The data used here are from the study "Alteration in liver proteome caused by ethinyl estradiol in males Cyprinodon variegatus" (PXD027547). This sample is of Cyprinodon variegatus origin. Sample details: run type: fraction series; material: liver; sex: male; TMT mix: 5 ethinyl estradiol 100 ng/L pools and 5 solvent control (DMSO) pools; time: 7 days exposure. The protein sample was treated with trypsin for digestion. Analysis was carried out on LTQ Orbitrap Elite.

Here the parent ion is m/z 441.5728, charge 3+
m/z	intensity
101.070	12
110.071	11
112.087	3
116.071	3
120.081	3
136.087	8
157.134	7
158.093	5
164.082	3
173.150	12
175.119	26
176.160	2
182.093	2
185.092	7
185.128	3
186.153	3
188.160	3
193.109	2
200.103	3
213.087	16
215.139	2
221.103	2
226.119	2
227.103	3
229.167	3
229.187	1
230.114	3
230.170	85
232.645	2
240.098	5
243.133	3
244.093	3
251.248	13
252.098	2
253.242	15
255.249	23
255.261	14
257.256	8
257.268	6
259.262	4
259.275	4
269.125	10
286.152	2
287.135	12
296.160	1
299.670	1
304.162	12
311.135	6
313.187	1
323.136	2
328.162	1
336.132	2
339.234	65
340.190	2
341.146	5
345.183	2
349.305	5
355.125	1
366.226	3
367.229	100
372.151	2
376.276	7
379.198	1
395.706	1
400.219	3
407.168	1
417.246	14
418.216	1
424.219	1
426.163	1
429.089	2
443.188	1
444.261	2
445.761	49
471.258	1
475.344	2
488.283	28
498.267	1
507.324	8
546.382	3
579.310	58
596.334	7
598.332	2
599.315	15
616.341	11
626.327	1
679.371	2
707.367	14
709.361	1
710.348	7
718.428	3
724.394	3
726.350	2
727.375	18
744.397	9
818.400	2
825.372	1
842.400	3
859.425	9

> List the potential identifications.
{"[TMT6plex]-HPDQQAIER": 0.99}

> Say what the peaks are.
imm(Q) (101.070), imm(H) (110.071), imm(R-NH3) (112.087), int AI-CO (157.134), y1-NH3 (158.093), y1 (175.119), int PD-CO (185.092), int AI (185.128), int QA (200.103), int PD (213.087), int IE-CO (215.139), whole tag (230.170), b2^2 (232.645), int IE (243.133), int DQ (244.093), y2-H2O (286.152), y2-NH3 (287.135), y5-H2O^2 (299.670), y2 (304.162), int QAI (313.187), int QQA (328.162), a1 (339.234), int PDQ (341.146), b4-H2O^2 (345.183), b1 (367.229), int DQQ (372.151), y3-NH3 (400.219), y3 (417.246), b5^2 (418.216), int DQQA (443.188), y4-NH3 (471.258), y4 (488.283), b3 (579.310), y5-H2O (598.332), y5-NH3 (599.315), y5 (616.341), a4 (679.371), b4 (707.367), y6-NH3 (727.375), y6 (744.397), b5-NH3 (818.400), y7-NH3 (842.400), y7 (859.425)